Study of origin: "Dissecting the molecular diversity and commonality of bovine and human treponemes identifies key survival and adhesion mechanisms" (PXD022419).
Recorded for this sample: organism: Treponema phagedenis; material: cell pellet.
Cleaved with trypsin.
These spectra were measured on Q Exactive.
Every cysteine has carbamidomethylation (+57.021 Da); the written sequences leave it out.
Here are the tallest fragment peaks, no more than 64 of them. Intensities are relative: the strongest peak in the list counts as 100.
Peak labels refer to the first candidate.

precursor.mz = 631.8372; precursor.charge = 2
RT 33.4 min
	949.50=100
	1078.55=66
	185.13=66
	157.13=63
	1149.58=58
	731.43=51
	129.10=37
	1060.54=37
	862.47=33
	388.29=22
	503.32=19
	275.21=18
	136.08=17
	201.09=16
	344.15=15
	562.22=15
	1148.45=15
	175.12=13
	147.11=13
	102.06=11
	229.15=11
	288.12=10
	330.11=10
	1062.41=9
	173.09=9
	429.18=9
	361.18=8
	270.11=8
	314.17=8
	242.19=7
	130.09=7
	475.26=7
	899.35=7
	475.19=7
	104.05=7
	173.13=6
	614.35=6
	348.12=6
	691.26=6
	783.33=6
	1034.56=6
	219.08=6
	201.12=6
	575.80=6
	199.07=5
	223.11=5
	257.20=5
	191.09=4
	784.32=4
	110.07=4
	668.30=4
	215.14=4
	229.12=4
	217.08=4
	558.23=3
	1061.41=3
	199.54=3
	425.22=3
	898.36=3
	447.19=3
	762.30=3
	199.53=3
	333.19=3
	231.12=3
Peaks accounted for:
147.11 y1 +K
275.21 y2 +K
388.29 y3 +I
503.32 y4 +D
731.43 y6 +VE
862.47 y7 +M
949.50 y8 +S
475.26 y8^2
1078.55 y9 +E
1149.58 y10 +A
185.13 b2 +IA
314.17 b3 +E
129.10 y1-18
130.09 y1-17
257.20 y2-18
614.35 y5-18
1060.54 y9-18
157.13 a2
173.09 internal-AE-28
191.09 internal-SM-28
199.07 internal-ES-18
201.09 internal-AE
201.12 internal-VE-28
217.08 internal-ES
219.08 internal-SM
229.12 internal-VE
231.12 internal-MV
242.19 internal-IK
270.11 internal-AES-18
288.12 internal-AES
330.11 internal-ESM-18
344.15 internal-VED
348.12 internal-ESM
447.19 internal-ESMV
475.19 internal-MVED
102.06 imm E
104.05 imm M
ID: IAESMVEDIKK (tentative); alternatively LAESMVEDIKK (tentative)
I/L variants: identical fragment masses.